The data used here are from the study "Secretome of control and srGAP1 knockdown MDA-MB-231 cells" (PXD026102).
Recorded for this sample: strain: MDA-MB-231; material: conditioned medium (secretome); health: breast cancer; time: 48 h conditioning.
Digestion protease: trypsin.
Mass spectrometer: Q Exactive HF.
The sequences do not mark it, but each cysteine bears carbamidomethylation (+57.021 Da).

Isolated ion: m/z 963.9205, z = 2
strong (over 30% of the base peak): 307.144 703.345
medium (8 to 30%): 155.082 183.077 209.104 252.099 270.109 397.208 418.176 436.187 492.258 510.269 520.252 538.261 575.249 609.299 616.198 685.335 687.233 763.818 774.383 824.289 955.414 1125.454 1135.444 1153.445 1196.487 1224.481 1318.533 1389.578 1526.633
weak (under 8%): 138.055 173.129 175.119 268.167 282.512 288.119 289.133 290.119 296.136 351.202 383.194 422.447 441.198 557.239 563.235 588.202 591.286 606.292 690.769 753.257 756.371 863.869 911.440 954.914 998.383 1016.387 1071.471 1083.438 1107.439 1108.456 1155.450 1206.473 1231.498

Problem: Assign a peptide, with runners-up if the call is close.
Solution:
1) EASIHASCCHAPGLECK (99%)

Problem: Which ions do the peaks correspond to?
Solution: y2 = 307.144; y3 = 436.187; y5 = 606.292; y6 = 703.345; y7 = 774.383; y8 = 911.440; y9 = 1071.471; y10 = 1231.498; y11 = 1318.533; y12 = 1389.578; y13 = 1526.633; y13 2+ = 763.818; y15 2+ = 863.869; b3 = 288.119; b5 = 538.261; b6 = 609.299; b9 = 1016.387; b10 = 1153.445; b11 = 1224.481; y2-H2O = 289.133; y2-NH3 = 290.119; y3-H2O = 418.176; y6-H2O = 685.335; y7-H2O = 756.371; b2-H2O = 183.077; b3-H2O = 270.109; b4-H2O = 383.194; b5-H2O = 520.252; b6-H2O = 591.286; b9-H2O = 998.383; b10-H2O = 1135.444; b11-H2O = 1206.473; a5 = 510.269; a10 = 1125.454; a11 = 1196.487; parent-H2O 2+ = 954.914; parent-NH3 2+ = 955.414; int PG = 155.082; int HA = 209.104; int PGL = 268.167; int HAS = 296.136; int PGLE = 397.208; int PGLEC = 557.239

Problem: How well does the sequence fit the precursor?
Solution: Theoretical m/z = 963.9164, thus error = +4.3 ppm.

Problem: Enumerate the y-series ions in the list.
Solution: y2, y3, y5, y6, y7, y8, y9, y10, y11, y12, y13 and y15.

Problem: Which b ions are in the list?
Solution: b3, b5, b6, b9, b10 and b11.

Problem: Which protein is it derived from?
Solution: Proprotein convertase subtilisin/kexin type 9 (PCSK9, Q8NBP7), residues 593 to 609.